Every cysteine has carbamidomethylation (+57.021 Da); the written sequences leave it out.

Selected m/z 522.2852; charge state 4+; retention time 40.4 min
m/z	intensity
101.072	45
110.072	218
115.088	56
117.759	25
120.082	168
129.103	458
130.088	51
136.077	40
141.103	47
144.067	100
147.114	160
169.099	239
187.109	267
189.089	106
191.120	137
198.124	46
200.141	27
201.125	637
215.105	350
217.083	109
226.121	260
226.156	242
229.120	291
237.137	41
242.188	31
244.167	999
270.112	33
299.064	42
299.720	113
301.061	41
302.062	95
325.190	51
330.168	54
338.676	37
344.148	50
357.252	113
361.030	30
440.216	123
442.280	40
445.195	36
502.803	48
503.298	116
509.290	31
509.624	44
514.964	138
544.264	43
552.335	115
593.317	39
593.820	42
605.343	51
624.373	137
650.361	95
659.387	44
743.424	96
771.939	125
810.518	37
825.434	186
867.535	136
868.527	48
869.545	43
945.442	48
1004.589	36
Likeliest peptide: VDIDTPQVDVHGPDLKIPK
Certainty: confident
Molecular formula: C93H152N24O30
Error: +0.5 ppm
Explained intensity: 53%
Bonds covered: 11 of 18
From protein: AHNAK nucleoprotein (Ahnak, E9Q616)
Protein positions: 732-750
Taxon: Mus musculus
Order taken from the database: V1-D2, I3-T5, P6-Q7, V8-D9, P13-D14, L15-K16
Fragment assignments:
101.072	45	Imm-Q
110.072	218	Imm-H
115.088	56	unknown
117.759	25	unknown
120.082	168	unknown
129.103	458	y1-18
130.088	51	y1-17
136.077	40	unknown
141.103	47	unknown
144.067	100	unknown
147.114	160	y1
169.099	239	unknown
187.109	267	a2
189.089	106	unknown
191.120	137	unknown
198.124	46	unknown
200.141	27	unknown
201.125	637	unknown
215.105	350	b2
217.083	109	unknown
226.121	260	unknown
226.156	242	y2-18
229.120	291	unknown
237.137	41	unknown
242.188	31	unknown
244.167	999	y2
270.112	33	int GPD
299.064	42	unknown
299.720	113	y5^2+
301.061	41	unknown
302.062	95	unknown
325.190	51	int PQV
330.168	54	int IDT
338.676	37	unknown
344.148	50	int DID
357.252	113	y3
361.030	30	unknown
440.216	123	int PQVD
442.280	40	unknown
445.195	36	int DIDT
502.803	48	y9^2+
503.298	116	unknown
509.290	31	unknown
509.624	44	unknown
514.964	138	y14^3+
544.264	43	b5
552.335	115	y10^2+
593.317	39	unknown
593.820	42	unknown
605.343	51	unknown
624.373	137	unknown
650.361	95	unknown
659.387	44	y12^2+
743.424	96	unknown
771.939	125	y14^2+
810.518	37	y7
825.434	186	unknown
867.535	136	y8
868.527	48	unknown
869.545	43	unknown
945.442	48	unknown
1004.589	36	y9

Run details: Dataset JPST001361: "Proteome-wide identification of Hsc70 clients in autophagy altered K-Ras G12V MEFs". Organism of origin: Mus musculus. Conditions of this sample: strain: mouse embryonic fibroblasts, K-Ras G12V; material: cells; extract: Hsc70 co-immunoprecipitation. Protein cleavage by trypsin. Mass spectrometer used: Q Exactive.